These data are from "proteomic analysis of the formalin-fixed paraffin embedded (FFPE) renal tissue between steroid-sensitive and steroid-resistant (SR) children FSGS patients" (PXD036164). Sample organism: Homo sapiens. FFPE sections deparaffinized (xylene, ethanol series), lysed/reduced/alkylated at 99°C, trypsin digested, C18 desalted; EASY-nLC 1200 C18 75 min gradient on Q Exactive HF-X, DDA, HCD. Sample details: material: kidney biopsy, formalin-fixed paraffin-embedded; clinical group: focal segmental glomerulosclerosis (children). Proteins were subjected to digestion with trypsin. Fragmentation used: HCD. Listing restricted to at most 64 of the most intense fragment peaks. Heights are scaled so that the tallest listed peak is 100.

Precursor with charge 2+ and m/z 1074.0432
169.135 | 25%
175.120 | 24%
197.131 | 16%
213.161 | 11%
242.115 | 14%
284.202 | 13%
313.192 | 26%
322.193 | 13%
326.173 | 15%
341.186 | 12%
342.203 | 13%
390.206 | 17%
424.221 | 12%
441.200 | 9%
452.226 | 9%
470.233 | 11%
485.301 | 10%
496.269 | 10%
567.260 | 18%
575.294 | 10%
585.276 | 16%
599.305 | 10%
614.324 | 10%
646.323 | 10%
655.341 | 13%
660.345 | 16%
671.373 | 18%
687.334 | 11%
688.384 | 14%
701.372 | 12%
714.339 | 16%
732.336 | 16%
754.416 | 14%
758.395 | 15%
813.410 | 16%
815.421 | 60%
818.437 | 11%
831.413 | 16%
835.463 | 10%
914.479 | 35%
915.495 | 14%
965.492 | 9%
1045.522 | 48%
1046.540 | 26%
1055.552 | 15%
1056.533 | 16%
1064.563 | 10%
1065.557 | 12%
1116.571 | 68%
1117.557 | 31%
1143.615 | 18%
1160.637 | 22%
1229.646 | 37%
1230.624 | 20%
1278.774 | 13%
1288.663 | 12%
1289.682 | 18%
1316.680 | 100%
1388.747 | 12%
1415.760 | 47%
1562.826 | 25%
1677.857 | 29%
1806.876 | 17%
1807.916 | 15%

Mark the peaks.
| m/z | ion |
|---|---|
| 1316.680 | y12 |
| 1116.571 | y10 |
| 815.421 | y7 |
| 1045.522 | y9 |
| 1415.760 | y13 |
| 1229.646 | y11 |
| 914.479 | y8 |
| 1677.857 | y15 |
| 169.135 | PV-CO internal |
| 1562.826 | y14 |
| 175.120 | y1 |
| 390.206 | LEF internal |
| 1806.876 | y16 |
| 732.336 | b7 |
| 197.131 | PV internal |
| 1807.916 | b18-H2O |
| 326.173 | PVE internal |
| 758.395 | y6 |
| 242.115 | b3 |
| 322.193 | y2 |
| 701.372 | y5 |
| 341.186 | b4 |
| 470.233 | b5 |
| 687.334 | PVEDFV internal |
| 452.226 | b5-H2O |
| 441.200 | PVED internal |

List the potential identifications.
SGPVEDFVSLAMVGGHLEFR, probability 99%

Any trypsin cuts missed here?
No.

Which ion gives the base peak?
It is y12 at m/z 1316.680: the last 12 residues (SLAMVGGHLEFR), charge 1+.